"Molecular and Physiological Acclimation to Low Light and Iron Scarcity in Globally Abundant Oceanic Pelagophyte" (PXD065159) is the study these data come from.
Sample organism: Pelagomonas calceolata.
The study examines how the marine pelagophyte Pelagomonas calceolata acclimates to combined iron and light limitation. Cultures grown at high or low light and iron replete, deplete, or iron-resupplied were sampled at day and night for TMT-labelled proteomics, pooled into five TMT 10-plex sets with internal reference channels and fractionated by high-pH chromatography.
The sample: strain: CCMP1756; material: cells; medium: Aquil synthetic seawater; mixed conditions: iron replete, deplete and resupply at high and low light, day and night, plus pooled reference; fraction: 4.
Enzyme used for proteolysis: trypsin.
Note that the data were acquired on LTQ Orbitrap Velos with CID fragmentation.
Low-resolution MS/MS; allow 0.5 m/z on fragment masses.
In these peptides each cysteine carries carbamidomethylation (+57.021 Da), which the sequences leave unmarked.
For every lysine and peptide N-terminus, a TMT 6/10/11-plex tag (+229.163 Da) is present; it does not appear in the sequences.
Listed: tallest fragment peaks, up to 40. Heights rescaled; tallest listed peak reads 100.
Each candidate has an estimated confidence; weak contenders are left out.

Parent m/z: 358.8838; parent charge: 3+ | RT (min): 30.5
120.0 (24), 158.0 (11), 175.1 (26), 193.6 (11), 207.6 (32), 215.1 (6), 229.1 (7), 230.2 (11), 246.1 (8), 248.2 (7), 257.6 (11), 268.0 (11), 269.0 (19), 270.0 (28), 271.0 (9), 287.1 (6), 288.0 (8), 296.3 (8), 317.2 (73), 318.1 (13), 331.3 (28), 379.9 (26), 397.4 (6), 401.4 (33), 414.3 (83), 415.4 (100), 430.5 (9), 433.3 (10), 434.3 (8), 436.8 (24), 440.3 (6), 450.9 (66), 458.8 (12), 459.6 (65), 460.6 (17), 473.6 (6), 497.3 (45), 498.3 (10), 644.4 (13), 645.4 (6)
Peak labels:
  175.1 y1
  246.1 y2
  317.2 y3
  414.3 y4
  207.6 y4 2+
  193.6 b1 2+
  257.6 b3 2+
  331.3 b4 2+
  379.9 b5 2+
  415.4 b6 2+
  450.9 b7 2+
  158.0 y1-NH3
  440.3 b2-NH3
  497.3 b3-NH3
  120.0 imm. F
  498.3 b3-NH3 M+1
Rank 1: RAGFPAAR (prob. 99%)
Modified residues: only the fixed ones; Monoisotopic mass: 1073.6297 Da; Precursor mass error: -0.1 ppm; Cleavages seen: 6 of 7; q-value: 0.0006; Measured neutral mass: 1073.630 Da